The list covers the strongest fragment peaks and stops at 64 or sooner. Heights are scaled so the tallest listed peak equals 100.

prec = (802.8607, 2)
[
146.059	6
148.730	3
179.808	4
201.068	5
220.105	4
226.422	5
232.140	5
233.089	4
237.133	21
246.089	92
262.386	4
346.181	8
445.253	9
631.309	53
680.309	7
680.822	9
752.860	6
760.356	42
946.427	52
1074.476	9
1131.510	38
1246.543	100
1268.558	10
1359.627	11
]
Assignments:
- b11, 1131.51
- b12 +D, 1246.54
Candidate peptides:
#1 KDDSRAAQDGSDPDK	0.60
#2 none of these	0.40

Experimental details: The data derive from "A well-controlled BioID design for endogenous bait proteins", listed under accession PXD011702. The origin of the sample is Homo sapiens. Conditions of this sample: strain: HCT116; material: cells; treatment: doxorubicin and biotin; dose: doxorubicin 1 µM; biotin 50 µM; time: 24 h; medium: McCoy's 5A with dialyzed FBS; extract: streptavidin enrichment of biotinylated proteins. The proteins had been digested by trypsin. Spectra were acquired on Q Exactive. Peaks come from MaxQuant's processed lists, in which most multiply charged fragments are given as 1+.